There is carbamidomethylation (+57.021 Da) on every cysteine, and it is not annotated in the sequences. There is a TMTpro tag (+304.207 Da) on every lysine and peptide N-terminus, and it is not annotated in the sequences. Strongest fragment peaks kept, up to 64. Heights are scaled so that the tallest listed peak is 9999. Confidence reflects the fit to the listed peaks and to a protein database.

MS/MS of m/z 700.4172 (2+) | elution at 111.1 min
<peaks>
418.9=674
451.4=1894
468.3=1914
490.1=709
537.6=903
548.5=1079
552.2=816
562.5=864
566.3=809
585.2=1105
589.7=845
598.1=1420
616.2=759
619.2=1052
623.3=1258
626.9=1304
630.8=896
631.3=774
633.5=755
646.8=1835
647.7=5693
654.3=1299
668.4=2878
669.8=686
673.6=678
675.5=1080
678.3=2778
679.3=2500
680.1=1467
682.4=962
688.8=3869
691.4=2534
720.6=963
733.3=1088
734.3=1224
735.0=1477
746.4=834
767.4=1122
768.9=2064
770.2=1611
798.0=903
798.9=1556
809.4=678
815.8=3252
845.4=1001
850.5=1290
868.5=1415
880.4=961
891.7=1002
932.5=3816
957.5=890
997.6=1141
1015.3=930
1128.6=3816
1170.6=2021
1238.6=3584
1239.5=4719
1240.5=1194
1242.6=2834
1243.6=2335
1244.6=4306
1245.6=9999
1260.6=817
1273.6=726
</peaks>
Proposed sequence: YSVLTFLPR, probability 0.99
Modifications: only the fixed ones
Elemental formula: C61[13C]7H107N13[15N]2O16
Calculated mass: 1398.8196 Da
Precursor mass error: +0.2 ppm
Matched intensity: 19%
Bonds covered: 6 of 8
Protein match: Phospholipid-transporting ATPase IB (Atp8a2, P98200)
Measured neutral mass: 1398.820 Da
Identified fragments:
  633.5 y5
  746.4 y6
  845.4 y7
  932.5 y8
  468.3 b1
  654.3 b3
  767.4 b4
  868.5 b5
  1128.6 b7
  616.2 y5-NH3
  850.5 b5-H2O
  997.6 b6-H2O
  691.4 precursor-H2O++

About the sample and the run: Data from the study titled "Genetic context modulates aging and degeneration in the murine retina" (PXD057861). The sample under study is from Mus musculus. Sample conditions: material: retina; mixed conditions: nine mouse strains at 4, 12 and 18 months, both sexes, plus pooled carrier channel. Proteins were cut into peptides with trypsin. Recorded with CID fragmentation (instrument: Orbitrap Eclipse). Fragment m/z values are accurate only to about 0.5.